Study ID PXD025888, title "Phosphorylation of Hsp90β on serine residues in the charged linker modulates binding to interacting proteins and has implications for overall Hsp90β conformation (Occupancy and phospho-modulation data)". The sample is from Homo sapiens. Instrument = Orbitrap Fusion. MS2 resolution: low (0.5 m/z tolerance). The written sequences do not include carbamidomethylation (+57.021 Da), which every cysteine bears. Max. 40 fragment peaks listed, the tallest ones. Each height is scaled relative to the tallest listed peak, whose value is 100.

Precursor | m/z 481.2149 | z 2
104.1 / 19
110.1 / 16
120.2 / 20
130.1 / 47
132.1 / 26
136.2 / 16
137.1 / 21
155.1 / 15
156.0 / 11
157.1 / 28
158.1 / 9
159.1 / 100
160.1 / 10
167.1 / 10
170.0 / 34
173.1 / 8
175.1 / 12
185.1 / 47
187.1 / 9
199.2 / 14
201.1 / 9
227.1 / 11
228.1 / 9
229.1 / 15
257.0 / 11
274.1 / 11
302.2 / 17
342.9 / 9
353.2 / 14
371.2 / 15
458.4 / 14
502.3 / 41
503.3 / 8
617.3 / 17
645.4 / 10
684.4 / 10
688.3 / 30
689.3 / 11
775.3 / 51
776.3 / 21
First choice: WSADMWR[+10.0083] (prob. 0.99)
Modified residues: a heavy SILAC label on R7; Elemental formula: C37[13C]6H58N8[15N]4O11S; Precursor mass error: +0.1 ppm; Share of listed intensity explained: 37%; Bond coverage: 6 of 6; Neutral mass: 960.415 Da; Order not fixed by the main ion series: none
Fragment annotation: immonium M at 104.1, y1-H2O at 167.1, y1 at 185.1, b2 at 274.1, y2-H2O at 353.2, y2 at 371.2, y3 at 502.3, y3 13C at 503.3, y4 at 617.3, y5 at 688.3, y5 13C at 689.3, y6 at 775.3, y6 13C at 776.3